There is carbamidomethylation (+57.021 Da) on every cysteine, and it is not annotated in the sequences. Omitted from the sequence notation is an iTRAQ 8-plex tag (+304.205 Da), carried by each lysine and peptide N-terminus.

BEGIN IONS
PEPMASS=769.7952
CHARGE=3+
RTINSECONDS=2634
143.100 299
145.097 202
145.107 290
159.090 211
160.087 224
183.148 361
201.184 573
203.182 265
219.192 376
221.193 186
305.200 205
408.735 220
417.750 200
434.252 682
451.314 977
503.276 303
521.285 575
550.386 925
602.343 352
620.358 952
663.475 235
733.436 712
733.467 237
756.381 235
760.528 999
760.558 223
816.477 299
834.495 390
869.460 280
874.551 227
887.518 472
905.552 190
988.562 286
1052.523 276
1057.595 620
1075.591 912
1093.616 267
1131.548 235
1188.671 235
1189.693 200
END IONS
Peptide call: ESVLTATSILNNPIVK, very high, 99%
PTMs: only the fixed ones
Calculated mass: 2306.3671 Da
Error: -1.4 ppm
Explained intensity: 62%
Cleavages seen: 11 of 15
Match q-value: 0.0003
Precursor neutral mass: 2306.364 Da
Stretches of unproven order: A6-S8, I9-N11
Fragment matches:
| m/z | ion |
|---|---|
| 434.252 | b1 |
| 451.314 | y1 |
| 503.276 | b2-H2O |
| 521.285 | b2 |
| 550.386 | y2 |
| 602.343 | b3-H2O |
| 620.358 | b3 |
| 663.475 | y3 |
| 733.436 | b4 |
| 760.528 | y4 |
| 816.477 | b5-H2O |
| 834.495 | b5 |
| 874.551 | y5 |
| 887.518 | b6-H2O |
| 988.562 | b7-H2O |
| 1075.591 | b8-H2O |
| 1093.616 | b8 |
| 1188.671 | b9-H2O |

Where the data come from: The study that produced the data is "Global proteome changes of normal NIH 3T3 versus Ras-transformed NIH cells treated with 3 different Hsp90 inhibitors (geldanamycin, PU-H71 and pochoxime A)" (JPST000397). This sample is of Mus musculus origin. Experimental condition: material: cultured fibroblast cells; time: 24 h treatment; medium: DMEM with 10% fetal bovine serum; mixed in run: normal NIH-3T3 and Ras-transformed NIH-3T3 cells treated with vehicle (DMSO), geldanamycin, PU-H71 or pochoxime A. enzyme=trypsin. MS used: TripleTOF 5600.